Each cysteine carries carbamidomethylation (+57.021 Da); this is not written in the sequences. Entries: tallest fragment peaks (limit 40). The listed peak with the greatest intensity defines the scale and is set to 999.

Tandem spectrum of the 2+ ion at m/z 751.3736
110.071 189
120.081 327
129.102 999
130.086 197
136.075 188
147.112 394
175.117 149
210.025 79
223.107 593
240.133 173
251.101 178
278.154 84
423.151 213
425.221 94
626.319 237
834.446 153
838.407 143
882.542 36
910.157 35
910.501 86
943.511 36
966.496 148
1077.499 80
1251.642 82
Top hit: SYGDIKNLADFMK (0.99)
Elemental formula: C67H104N16O21S | Theoretical neutral mass: 1500.7283 Da | Termini: one end was not made by the enzyme | Stretches of unproven order: S1-Y2, G3-D4, N7-D10
Annotated peaks:
110.071 189 none
120.081 327 imm(F)
129.102 999 y1-H2O
130.086 197 y1-NH3
136.075 188 imm(Y)
147.112 394 y1
175.117 149 none
210.025 79 none
223.107 593 a2
240.133 173 none
251.101 178 b2
278.154 84 y2
423.151 213 b4
425.221 94 y3
626.319 237 y11++
834.446 153 none
838.407 143 y7
882.542 36 none
910.157 35 none
910.501 86 none
943.511 36 none
966.496 148 y8
1077.499 80 none
1251.642 82 y11

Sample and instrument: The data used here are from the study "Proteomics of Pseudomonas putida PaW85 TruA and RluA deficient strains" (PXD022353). Sample species: Pseudomonas putida KT2440. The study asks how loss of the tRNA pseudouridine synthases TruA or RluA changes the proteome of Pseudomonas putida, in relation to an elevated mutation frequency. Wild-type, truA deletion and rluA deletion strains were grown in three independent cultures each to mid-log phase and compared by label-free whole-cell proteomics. Sample conditions: strain: PaW85 (KT2440 isogenic); material: whole cells; genotype: rluA deletion; medium: M9 glucose + casamino acids; time: mid-log phase. Protein digestion was performed with trypsin. These spectra were measured on LTQ Orbitrap XL.